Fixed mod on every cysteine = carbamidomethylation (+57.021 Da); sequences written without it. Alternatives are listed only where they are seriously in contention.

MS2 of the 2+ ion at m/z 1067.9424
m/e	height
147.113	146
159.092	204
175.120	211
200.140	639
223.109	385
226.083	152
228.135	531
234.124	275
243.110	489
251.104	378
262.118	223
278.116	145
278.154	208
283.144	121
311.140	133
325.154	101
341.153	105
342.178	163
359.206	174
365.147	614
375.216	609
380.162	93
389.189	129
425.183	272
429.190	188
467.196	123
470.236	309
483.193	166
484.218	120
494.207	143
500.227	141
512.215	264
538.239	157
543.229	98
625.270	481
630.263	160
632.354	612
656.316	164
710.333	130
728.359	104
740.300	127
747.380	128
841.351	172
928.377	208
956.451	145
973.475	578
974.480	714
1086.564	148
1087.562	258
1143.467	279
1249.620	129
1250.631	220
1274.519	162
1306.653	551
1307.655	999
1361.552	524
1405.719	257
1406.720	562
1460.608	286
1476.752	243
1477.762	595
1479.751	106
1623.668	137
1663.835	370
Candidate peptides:
1) SYNFYVSMSQSTDSMEMK [confident]
PTMs: none
Formula: C90H135N21O33S3
Error: +0.4 ppm
Explained intensity: 29%
Bond coverage: 14 of 17
Protein: Uncharacterized protein (KsCSTR_42190, Q1PXG4)
Protein positions: 101-118
Identified fragments:
ion	m/z
y1	147.113
a2	223.109
b2	251.104
y2	278.154
b3	365.147
y3-H2O	389.189
int(YNF)	425.183
a4	484.218
b4-H2O	494.207
b4	512.215
y4	538.239
y5	625.270
y6	740.300
y7	841.351
y8	928.377
y10	1143.467
y11	1274.519
y12	1361.552
y13	1460.608
y14	1623.668

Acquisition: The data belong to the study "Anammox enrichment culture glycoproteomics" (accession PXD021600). Species in the dataset: Candidatus Kuenenia stuttgartensis and Candidatus Brocadia sapporoensis. Recorded for this sample: material: enrichment culture biomass. The proteins underwent trypsin digestion. These are HCD spectra acquired on Q Exactive.